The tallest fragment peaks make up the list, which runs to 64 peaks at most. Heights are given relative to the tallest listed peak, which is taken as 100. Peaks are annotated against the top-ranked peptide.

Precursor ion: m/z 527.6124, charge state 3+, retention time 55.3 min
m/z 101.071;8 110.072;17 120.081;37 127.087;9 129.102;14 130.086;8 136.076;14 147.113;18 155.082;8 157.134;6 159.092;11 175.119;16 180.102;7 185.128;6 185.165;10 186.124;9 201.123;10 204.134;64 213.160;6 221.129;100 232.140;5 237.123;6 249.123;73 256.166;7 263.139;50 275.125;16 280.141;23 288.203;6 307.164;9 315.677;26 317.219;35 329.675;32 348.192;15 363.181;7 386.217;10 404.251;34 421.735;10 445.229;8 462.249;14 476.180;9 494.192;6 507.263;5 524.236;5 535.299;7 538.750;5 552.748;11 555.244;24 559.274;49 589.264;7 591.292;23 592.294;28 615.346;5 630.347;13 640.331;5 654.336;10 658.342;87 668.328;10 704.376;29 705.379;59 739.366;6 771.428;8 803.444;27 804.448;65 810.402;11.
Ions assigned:
658.342	b6
204.134	y2
559.274	b5
317.219	y3
404.251	y4
329.675	b6^2+
555.244	y5
280.141	b5^2+
147.113	y1
110.072	imm. H
275.125	b2
129.102	y1-H2O
462.249	y9^2+
630.347	a6
810.402	y8
668.328	y6
386.217	b7^2+
421.735	b8^2+
186.124	y2-H2O
130.086	y1-NH3
771.428	b7
445.229	b4
256.166	internal-LAA
739.366	y7
640.331	b6-H2O
Likeliest peptide: HHGLNVLAALC[Trioxidation]SIGK (very likely)
Molecular formula: C67H113N21O21S; Precursor error: +0.8 ppm; Share of listed intensity explained: 42%; Bond coverage: 12 of 14; Source protein: Gasdermin-D (Gsdmd, Q9D8T2); Protein positions: 255-269; Organism: Mus musculus

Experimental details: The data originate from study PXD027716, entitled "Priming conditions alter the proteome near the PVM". Taxonomy: Mus musculus. Methanol-fixed infected cells (2 h post-infection) stained for GBP2 and T. gondii; AutoSTOMP 2-photon photo-biotinylation of target regions; urea/SDS lysis, streptavidin bead enrichment, SDS elution, trypsin digestion; label-free LC-MS/MS on Q Exactive HF. Recorded for this sample: strain: T. gondii ME49 expressing GFP and luciferase; material: bone marrow-derived dendritic cells; treatment: Toxoplasma gondii infection; time: 2 h post-infection. Enzymatic digestion was performed using trypsin. Run on Q Exactive HF, fragmented with HCD.